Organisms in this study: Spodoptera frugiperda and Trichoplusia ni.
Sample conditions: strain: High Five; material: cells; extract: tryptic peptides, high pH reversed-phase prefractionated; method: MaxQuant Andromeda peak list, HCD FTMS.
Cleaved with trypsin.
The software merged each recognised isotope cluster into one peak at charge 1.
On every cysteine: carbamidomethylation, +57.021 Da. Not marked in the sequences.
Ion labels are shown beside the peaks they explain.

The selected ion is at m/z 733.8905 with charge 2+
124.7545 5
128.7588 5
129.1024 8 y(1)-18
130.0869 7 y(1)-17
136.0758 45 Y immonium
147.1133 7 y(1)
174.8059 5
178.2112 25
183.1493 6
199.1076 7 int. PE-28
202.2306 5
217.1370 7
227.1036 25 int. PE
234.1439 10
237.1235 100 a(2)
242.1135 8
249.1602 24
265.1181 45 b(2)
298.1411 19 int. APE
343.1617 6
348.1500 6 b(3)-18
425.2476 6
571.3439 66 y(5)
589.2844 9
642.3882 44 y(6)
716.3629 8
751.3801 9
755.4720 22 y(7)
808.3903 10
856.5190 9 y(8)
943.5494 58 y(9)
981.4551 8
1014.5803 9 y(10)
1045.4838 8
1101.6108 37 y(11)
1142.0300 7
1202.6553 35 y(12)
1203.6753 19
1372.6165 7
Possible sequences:
1. TYTSASTIAPEVVK: 0.99
Elemental formula: C65H107N15O23 | Calculated mass: 1465.7664 Da | Precursor error: +0.0 ppm | Protein: Serine/threonine-protein kinase RIO2 (LOC113503504, A0A7E5WMF0) | Location: 444-457 | Measured neutral mass: 1465.766 Da | Residues whose order the peaks leave open: T1-Y2, P10-V13